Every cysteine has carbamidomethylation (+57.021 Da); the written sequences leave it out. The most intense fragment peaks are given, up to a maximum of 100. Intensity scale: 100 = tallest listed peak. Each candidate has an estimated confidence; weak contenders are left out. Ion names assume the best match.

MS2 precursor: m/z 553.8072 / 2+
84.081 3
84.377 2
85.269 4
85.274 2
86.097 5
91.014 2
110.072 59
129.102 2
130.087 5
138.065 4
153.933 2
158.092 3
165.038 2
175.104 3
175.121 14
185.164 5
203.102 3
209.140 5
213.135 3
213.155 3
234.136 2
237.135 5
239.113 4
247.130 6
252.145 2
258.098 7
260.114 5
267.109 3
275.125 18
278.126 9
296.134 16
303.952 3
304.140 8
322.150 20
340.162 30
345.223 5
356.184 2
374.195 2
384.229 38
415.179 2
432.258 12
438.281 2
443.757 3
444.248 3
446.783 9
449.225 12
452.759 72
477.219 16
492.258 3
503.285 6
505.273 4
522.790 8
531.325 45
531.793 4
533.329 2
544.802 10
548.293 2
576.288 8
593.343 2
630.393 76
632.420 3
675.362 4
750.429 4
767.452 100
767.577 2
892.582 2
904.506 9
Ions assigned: 175.121 -> y1, 345.223 -> y3, 432.258 -> y4, 531.325 -> y5, 630.393 -> y6, 767.452 -> y7, 384.229 -> y7^2, 904.506 -> y8, 452.759 -> y8^2, 503.285 -> y9^2, 203.102 -> b2, 340.162 -> b3, 477.219 -> b4, 576.288 -> b5, 675.362 -> b6, 158.092 -> y1-NH3, 750.429 -> y7-NH3, 443.757 -> y8-H2O^2, 444.248 -> y8-NH3^2, 322.150 -> b3-H2O, 449.225 -> a4, 548.293 -> a5, 544.802 -> prec-H2O^2, 209.140 -> HV-CO internal, 237.135 -> HV internal, 239.113 -> TH internal, 247.130 -> HH-CO internal, 275.125 -> HH internal, 374.195 -> HHV internal, 86.097 -> immonium L/I, 110.072 -> immonium H
First choice: TTHHVVSGLR (confidence 99%)
Elemental formula: C47H79N17O14; Calculated monoisotopic mass: 1105.5992 Da; Matched intensity: 81%; From protein: Titin (Ttn, A2ASS6); Location: 28218-28227; Observed mass: 1105.600 Da

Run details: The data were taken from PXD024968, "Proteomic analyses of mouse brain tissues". organism=Mus musculus. The digest was prepared with trypsin. The fragmentation method was HCD, and the measurements were made on Q Exactive HF.